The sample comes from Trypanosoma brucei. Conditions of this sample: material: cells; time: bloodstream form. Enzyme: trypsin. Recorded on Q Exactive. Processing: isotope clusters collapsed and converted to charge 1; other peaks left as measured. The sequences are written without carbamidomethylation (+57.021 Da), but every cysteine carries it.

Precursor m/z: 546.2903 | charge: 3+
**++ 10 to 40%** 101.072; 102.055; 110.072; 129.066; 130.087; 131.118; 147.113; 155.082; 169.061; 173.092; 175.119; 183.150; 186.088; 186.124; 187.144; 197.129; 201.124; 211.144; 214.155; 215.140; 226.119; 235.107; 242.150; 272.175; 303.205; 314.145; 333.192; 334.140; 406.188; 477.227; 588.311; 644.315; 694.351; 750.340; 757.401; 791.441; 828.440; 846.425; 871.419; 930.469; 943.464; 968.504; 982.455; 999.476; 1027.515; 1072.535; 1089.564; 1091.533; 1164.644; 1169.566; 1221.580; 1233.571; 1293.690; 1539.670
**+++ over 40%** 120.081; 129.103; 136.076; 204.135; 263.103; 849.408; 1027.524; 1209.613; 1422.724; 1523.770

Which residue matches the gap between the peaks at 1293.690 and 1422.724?
The interval measures 129.034 and matches glutamate (E), residue mass 129.043.

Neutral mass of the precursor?
1635.849 Da, where the mass equals 3 times (m/z − 1.00728).

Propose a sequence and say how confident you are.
{"ITEEYRDGASLVVGK": "confident, 99%"}

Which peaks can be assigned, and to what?
1523.770 y14; 129.103 y1-H2O; 1422.724 y13; 204.135 y2; 136.076 immonium Y; 147.113 y1; 828.440 y9-NH3; 187.144 a2; 130.087 y1-NH3; 303.205 y3; 1293.690 y12; 215.140 b2; 1164.644 y11; 197.129 b2-H2O; 102.055 immonium E; 186.124 y2-H2O

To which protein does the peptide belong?
adenylate cyclase (Tb08.6H23.130, Q57U57), residues 528 to 542 (other genes whose proteins hold it: 3).